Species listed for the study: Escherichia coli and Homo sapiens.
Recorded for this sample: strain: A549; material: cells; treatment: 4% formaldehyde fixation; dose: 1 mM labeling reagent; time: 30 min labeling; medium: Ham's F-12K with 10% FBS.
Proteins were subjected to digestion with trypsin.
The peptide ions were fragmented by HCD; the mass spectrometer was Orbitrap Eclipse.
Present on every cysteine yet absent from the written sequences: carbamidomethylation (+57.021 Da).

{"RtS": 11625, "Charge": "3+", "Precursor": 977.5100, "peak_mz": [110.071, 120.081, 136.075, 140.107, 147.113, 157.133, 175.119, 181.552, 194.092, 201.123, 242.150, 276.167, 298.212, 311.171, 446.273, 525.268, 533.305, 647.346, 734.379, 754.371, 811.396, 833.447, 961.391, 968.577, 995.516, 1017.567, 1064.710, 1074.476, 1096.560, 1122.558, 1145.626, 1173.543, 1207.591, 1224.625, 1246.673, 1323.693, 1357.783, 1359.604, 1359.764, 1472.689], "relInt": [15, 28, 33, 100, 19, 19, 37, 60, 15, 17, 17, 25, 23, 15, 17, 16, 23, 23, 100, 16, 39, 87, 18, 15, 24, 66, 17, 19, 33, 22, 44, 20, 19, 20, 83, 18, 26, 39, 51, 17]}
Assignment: LGGTIDDCELVEGLVLTQK(prop)VSNSGITR - 90%
Mods: propionylation on K19
Chemical formula: C124H212N34O45S
Mass error: +0.5 ppm
Explained intensity: 53%
Backbone bonds with an ion: 16 of 26
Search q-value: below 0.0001
Protein match: T-complex protein 1 subunit delta (CCT4, P50991)
Location: 214-240
Neutral mass: 2929.508 Da
Residues whose order the peaks leave open: L1-E9, E12-G13, G24-I25
Assignments:
y1 175.119
y2 276.167
b4-H2O 311.171
y4 446.273
y5 533.305
y6 647.346
y7 734.379
y8 833.447
b9 961.391
y9 1017.567
b10 1074.476
y10 1145.626
b11 1173.543
y11 1246.673
b13 1359.604
y12 1359.764
b14 1472.689